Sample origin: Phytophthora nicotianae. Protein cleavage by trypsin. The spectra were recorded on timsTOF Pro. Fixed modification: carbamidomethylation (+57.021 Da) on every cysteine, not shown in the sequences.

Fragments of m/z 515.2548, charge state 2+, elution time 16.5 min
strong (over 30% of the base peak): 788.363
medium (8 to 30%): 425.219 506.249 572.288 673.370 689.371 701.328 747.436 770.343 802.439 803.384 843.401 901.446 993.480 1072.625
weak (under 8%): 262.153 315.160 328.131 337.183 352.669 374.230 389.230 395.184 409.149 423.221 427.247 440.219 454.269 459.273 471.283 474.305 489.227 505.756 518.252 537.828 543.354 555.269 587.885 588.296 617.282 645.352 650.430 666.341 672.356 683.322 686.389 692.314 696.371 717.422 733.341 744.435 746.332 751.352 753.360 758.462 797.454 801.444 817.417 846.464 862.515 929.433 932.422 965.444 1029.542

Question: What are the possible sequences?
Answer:
  QLSEFYSR, 99%

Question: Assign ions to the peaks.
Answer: 262.153 (y2), 425.219 (y3), 572.288 (y4), 701.328 (y5), 788.363 (y6), 901.446 (y7), 683.322 (y5-H2O), 770.343 (y6-H2O), 440.219 (b4-H2O), 506.249 (parent-H2O(2+))

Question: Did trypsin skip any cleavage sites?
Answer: There are none.

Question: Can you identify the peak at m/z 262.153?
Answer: The peak at m/z 262.153 belongs to y2, i.e. the last 2 residues (SR), charge 1+.

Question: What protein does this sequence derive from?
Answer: 26S proteasome non-ATPase regulatory subunit 2 (AM587_10011045, A0A0W8C925), residues 734 to 741; number of other genes with the same peptide: 2.

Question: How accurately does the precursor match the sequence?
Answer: Calculated m/z 515.2536 implies an error of +2.3 ppm.